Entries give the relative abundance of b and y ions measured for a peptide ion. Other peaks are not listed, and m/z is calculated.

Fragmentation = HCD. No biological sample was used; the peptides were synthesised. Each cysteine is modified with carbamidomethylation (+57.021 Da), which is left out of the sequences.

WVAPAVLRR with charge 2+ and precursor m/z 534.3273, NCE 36
175.119|81 (y1)
286.155|74 (b2)
356.235|100 (y6²⁺)
357.192|11 (b3)
391.753|92 (y7²⁺)
441.288|16 (y8²⁺)
444.304|3 (y3)
543.373|4 (y4)
614.410|11 (y5)
711.462|85 (y6)
782.500|66 (y7)
881.568|15 (y8)
893.536|13 (b8)

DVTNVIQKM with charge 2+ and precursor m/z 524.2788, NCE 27
150.058|16 (y1)
215.103|48 (b2)
278.153|45 (y2)
316.150|13 (b3)
406.212|22 (y3)
417.231|16 (y7²⁺)
430.193|14 (b4)
449.753|4 (b8²⁺)
519.296|42 (y4)
529.262|32 (b5)
618.364|22 (y5)
642.346|9 (b6)
732.407|31 (y6)
770.404|5 (b7)
833.455|100 (y7)

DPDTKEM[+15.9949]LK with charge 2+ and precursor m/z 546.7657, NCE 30
147.113|4 (y1)
213.087|7 (b2)
328.114|5 (b3)
383.212|4 (y6²⁺)
429.162|2 (b4)
440.726|8 (y7²⁺)
489.252|100 (y8²⁺)
536.275|3 (y4)
664.370|4 (y5)
765.417|10 (y6)
880.444|7 (y7)
946.419|1 (b8)

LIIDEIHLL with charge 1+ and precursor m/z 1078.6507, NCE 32
227.175|23 (b2)
245.186|5 (y2)
340.259|8 (b3)
382.245|89 (y3)
455.286|11 (b4)
495.329|11 (y4)
584.329|80 (b5)
624.372|7 (y5)
697.413|29 (b6)
739.398|9 (y6)
834.472|100 (b7)
852.483|6 (y7)
947.556|49 (b8)
965.567|6 (y8)

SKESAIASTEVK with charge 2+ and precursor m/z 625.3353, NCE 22
147.113|11 (y1)
216.134|75 (b2)
246.181|32 (y2)
345.177|31 (b3)
375.224|3 (y3)
432.209|10 (b4)
476.271|6 (y4)
502.748|2 (b10²⁺)
503.246|25 (b5)
552.283|1 (b11²⁺)
563.304|20 (y5)
581.819|10 (y11²⁺)
616.330|100 (b6)
634.341|51 (y6)
687.367|14 (b7)
747.425|38 (y7)
774.399|5 (b8)
818.462|19 (y8)
875.447|2 (b9)
905.494|53 (y9)
1004.490|23 (b10)
1034.536|90 (y10)
1103.558|14 (b11)

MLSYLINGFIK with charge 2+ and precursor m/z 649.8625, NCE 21
147.113|7 (y1)
245.132|49 (b2)
260.197|3 (y2)
332.164|14 (b3)
464.287|4 (y4)
484.284|1 (y8²⁺)
495.227|6 (b4)
527.800|5 (y9²⁺)
578.330|17 (y5)
584.342|5 (y10²⁺)
608.311|11 (b5)
691.414|34 (y6)
721.395|3 (b6)
804.498|31 (y7)
835.438|1 (b7)
967.561|19 (y8)
1039.528|2 (b9)
1054.593|100 (y9)
1152.612|2 (b10)
1167.677|9 (y10)

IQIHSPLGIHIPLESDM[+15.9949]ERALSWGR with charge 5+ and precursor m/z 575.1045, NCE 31
175.119|5 (y1)
232.140|4 (y2)
242.150|17 (b2)
246.650|4 (b4²⁺)
290.166|6 (b5²⁺)
355.234|2 (b3)
366.214|9 (b10³⁺)
403.908|2 (b11³⁺)
418.220|4 (y3)
423.241|3 (y7²⁺)
423.745|3 (b8²⁺)
436.259|3 (b12³⁺)
480.287|1 (b9²⁺)
487.762|2 (y8²⁺)
505.252|7 (y4)
548.817|51 (b10²⁺)
554.935|48 (y14³⁺)
561.280|17 (y9²⁺)
579.325|9 (b5)
592.630|2 (y15³⁺)
605.359|17 (b11²⁺)
618.336|2 (y5)
618.793|8 (y10²⁺)
638.316|3 (y16³⁺)
662.309|30 (y11²⁺)
676.378|2 (b6)
689.373|3 (y6)
695.018|3 (y18³⁺)
710.427|6 (b13²⁺)
726.830|37 (y12²⁺)
732.713|3 (y19³⁺)
765.063|6 (y20³⁺)
783.372|21 (y13²⁺)
794.074|3 (y21³⁺)
818.464|1 (b15²⁺)
831.899|100 (y14²⁺)
839.760|2 (y22³⁺)
846.483|14 (b8)
888.441|5 (y15²⁺)
956.970|3 (y16²⁺)
959.567|22 (b9)
1096.626|2 (b10)